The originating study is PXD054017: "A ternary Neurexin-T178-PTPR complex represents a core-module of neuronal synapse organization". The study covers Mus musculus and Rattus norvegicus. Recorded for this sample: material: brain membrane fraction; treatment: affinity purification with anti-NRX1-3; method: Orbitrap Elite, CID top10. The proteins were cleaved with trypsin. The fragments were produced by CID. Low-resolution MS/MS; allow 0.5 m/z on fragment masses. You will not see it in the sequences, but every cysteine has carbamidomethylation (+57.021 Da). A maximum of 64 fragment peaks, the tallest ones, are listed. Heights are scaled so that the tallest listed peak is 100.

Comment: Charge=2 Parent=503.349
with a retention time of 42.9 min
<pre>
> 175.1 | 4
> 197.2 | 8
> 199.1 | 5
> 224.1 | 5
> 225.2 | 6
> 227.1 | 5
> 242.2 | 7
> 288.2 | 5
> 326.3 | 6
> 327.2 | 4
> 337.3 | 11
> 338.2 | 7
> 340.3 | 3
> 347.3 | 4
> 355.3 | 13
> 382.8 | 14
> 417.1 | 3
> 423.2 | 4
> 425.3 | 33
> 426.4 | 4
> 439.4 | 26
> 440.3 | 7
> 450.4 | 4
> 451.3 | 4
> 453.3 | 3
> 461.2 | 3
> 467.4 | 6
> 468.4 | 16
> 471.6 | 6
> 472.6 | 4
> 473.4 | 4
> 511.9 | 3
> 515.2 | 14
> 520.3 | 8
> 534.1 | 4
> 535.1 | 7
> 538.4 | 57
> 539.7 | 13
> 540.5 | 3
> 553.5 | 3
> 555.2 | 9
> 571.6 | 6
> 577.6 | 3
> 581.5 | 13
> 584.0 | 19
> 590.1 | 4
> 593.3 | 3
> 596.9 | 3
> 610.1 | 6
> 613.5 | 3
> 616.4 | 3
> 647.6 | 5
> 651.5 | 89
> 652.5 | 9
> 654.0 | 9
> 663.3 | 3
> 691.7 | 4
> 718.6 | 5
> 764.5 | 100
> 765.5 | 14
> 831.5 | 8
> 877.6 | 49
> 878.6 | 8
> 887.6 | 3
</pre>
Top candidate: KLIILHLR
Match confidence: 99%
Other contenders: -
Modified residues: none
Matched intensity: 70%
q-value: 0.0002
Neutral mass: 1004.683 Da
Stretches of unproven order: none
Matched peaks:
175.1 y1
224.1 b2-H2O
225.2 b2-NH3
242.2 b2
288.2 y2
337.3 b3-H2O
355.3 b3
382.8 y6++
425.3 y3
426.4 y3 13C
439.4 y7++
450.4 b4-H2O
468.4 b4
538.4 y4
553.5 a5
581.5 b5
651.5 y5
652.5 y5 13C
718.6 b6
764.5 y6
765.5 y6 13C
831.5 b7
877.6 y7
878.6 y7 13C